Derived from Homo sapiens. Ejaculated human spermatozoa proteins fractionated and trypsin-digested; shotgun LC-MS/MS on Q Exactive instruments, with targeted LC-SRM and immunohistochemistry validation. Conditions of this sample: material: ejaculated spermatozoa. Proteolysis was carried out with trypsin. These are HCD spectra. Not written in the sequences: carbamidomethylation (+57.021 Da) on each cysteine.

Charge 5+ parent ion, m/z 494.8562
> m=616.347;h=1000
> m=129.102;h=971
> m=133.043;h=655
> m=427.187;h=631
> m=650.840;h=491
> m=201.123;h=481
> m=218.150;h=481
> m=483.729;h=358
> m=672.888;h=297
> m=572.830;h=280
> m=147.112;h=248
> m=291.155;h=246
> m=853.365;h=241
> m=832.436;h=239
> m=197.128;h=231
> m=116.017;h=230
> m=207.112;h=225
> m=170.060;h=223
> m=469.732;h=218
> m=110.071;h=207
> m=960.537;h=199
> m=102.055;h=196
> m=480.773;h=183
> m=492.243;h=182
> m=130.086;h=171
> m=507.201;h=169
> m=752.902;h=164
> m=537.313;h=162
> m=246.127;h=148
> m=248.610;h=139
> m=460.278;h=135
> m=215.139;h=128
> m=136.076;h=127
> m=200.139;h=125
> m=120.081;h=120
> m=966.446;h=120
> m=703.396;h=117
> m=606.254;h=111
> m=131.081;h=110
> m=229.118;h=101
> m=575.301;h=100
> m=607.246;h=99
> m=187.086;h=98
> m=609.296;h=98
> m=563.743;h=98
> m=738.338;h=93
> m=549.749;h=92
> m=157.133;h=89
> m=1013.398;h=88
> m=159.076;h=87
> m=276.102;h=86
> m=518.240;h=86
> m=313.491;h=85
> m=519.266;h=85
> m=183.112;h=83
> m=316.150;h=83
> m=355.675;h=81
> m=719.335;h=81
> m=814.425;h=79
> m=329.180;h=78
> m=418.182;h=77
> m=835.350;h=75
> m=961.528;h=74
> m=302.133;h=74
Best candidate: HKDDIEDICISAIKEKDIEAK (0.99)
PTMs: only the fixed ones; Molecular formula: C105H176N28O38S; Theoretical neutral mass: 2469.2421 Da; Share of listed intensity explained: 68%; Bonds covered: 16 of 20; Taxon: Homo sapiens; Residues the ladder does not order: H1-D4, I18-E19
Assigned peaks: 102.055 is imm(E) | 110.071 is imm(H) | 129.102 is y1-H2O | 130.086 is y1-NH3 | 131.081 is int(SA-CO) | 133.043 is imm(C(cam)) | 147.112 is y1 | 159.076 is int(SA) | 200.139 is y2-H2O | 201.123 is y2-NH3 | 218.150 is y2 | 229.118 is int(DI) | 248.610 is b4++ | 329.180 is y3-H2O | 418.182 is b7-H2O++ | 427.187 is b7++ | 460.278 is y4 | 480.773 is y8++ | 483.729 is b8++ | 537.313 is y9++ | 563.743 is b9++ | 572.830 is y10++ | 575.301 is y5 | 609.296 is b5 | 616.347 is y11++ | 672.888 is y12++ | 703.396 is y6 | 738.338 is b6 | 752.902 is y13++ | 814.425 is y7-H2O | 832.436 is y7 | 835.350 is b7-H2O | 853.365 is b7 | 960.537 is y8 | 966.446 is b8